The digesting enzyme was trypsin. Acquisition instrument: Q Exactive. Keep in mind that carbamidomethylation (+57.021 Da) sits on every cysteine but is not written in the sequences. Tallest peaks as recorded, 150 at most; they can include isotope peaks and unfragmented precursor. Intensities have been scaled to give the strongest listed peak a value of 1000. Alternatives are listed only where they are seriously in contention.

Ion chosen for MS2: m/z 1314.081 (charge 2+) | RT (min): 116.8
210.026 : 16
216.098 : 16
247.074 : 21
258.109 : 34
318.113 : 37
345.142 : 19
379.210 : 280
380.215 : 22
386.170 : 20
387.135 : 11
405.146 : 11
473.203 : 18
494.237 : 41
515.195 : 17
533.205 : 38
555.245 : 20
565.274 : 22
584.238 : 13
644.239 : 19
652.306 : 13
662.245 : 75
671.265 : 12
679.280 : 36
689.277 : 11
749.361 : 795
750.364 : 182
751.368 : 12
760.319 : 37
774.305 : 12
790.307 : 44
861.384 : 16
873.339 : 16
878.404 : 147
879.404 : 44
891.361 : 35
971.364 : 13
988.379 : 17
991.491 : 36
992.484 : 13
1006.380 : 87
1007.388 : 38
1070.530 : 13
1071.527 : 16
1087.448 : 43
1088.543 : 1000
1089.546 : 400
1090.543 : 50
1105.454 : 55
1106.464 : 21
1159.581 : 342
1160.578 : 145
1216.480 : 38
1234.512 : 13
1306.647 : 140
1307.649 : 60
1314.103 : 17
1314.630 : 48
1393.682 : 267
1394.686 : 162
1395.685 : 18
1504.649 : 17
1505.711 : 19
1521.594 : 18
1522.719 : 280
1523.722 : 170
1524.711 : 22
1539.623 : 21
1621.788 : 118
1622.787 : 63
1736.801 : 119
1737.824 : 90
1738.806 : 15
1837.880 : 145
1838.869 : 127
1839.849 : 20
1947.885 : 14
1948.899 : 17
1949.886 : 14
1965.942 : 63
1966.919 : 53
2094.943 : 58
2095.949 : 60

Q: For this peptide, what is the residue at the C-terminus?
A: Arginine, i.e. R.

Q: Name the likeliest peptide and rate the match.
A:
- MDASQEQTDVESFAPLEPSADGFR - almost certain, 99%

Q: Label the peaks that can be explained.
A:
216.10,internal-SQ
247.07,b2
258.11,internal-QE
318.11,b3
345.14,internal-SQE
379.21,y3
380.22,y3 iso1
386.17,internal-QEQ
387.14,b4-H2O
405.15,b4
473.20,internal-SQEQ
494.24,y4
515.20,b5-H2O
533.21,b5
565.27,y5
644.24,b6-H2O
652.31,y6
662.25,b6
749.36,y7
750.36,y7 iso1
751.37,y7 iso2
790.31,b7
861.38,y8-NH3
873.34,b8-H2O
878.40,y8
879.40,y8 iso1
891.36,b8
988.38,b9-H2O
991.49,y9
1006.38,b9
1007.39,b9 iso1
1070.53,y10-H2O
1071.53,y10-NH3
1087.45,b10-H2O
1088.54,y10
1089.55,y10 iso1
1090.54,y10 iso2
1105.45,b10
1106.46,b10 iso1
1159.58,y11
1160.58,y11 iso1
1216.48,b11-H2O
1306.65,y12
1307.65,y12 iso1
1393.68,y13
1394.69,y13 iso1
1395.69,y13 iso2
1505.71,y14-NH3
1522.72,y14
1523.72,y14 iso1
1539.62,b14
1621.79,y15
1622.79,y15 iso1
1736.80,y16
1837.88,y17
1838.87,y17 iso1
1965.94,y18